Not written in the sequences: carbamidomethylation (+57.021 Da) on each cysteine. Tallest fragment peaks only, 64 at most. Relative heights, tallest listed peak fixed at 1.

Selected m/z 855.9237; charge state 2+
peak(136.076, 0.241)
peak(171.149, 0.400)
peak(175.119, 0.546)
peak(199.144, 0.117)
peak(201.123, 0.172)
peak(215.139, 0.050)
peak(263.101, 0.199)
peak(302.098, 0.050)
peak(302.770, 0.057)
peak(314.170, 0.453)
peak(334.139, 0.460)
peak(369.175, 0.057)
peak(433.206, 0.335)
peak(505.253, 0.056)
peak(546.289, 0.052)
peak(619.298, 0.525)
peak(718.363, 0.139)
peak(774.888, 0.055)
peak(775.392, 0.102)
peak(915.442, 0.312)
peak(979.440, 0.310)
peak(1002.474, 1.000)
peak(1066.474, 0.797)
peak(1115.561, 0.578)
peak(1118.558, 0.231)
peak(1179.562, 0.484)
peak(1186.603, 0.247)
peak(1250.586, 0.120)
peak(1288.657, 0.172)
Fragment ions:
  1002.474 y9-CH4SO
  1066.474 y9
  1115.561 y10-CH4SO
  175.119 y1
  619.298 y5
  1179.562 y10
  334.139 internal DFA
  314.170 b3
  171.149 a2
  433.206 y7++
  915.442 y8-CH4SO
  979.440 y8
  1186.603 y11-CH4SO
  263.101 internal DF
  201.123 internal LS
  718.363 y6
  1250.586 y11
  199.144 b2
  505.253 y4
Best hit: VVDFALSNM(+15.99)VNCGIR
Certainty: 99%
Formula: C72H119N21O23S2 | Error: +5.8 ppm | Bonds covered: 11 of 14 | Residues whose order the peaks leave open: C12-I14

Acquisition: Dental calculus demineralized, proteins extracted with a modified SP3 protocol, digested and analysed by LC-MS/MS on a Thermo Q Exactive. Sample conditions: organism: Homo sapiens (ancient); material: dental calculus; extract: demineralized, SP3 protein extraction. Enzyme: trypsin. Measured on Q Exactive.